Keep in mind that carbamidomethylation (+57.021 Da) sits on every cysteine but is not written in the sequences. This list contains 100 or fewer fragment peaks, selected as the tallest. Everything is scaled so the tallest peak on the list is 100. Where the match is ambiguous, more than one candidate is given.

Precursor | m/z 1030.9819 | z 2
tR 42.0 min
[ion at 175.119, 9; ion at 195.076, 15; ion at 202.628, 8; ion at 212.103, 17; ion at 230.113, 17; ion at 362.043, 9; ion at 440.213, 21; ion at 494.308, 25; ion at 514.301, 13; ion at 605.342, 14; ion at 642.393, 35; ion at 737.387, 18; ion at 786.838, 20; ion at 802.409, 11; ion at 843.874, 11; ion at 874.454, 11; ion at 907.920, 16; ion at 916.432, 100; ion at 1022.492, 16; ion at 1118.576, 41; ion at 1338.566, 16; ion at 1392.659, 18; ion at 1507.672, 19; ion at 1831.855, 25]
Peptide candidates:
1) TQPNLDNCPFHDQPHLK [highly likely, 90%]
Modifications: only the fixed ones
Molecular formula: C89H133N27O28S
Calculated mass: 2059.9534 Da
Precursor mass error: -2.0 ppm
Intensity explained: 68%
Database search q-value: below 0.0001
Protein: Cystatin-C (CST3, P01034)
Organism: Homo sapiens
Precursor neutral mass: 2059.949 Da
Peak annotations: 212.103 (b2-H2O); 230.113 (b2); 440.213 (PNLD internal); 494.308 (y4); 605.342 (y5-NH3); 737.387 (y6); 874.454 (y7); 907.920 (y15-NH3 2+); 916.432 (y15 2+); 1118.576 (y9); 1392.659 (y11); 1507.672 (y12); 1831.855 (y15)

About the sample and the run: The sample material stems from Homo sapiens. The protein sample was treated with trypsin for digestion. Spectra from Orbitrap Fusion Lumos.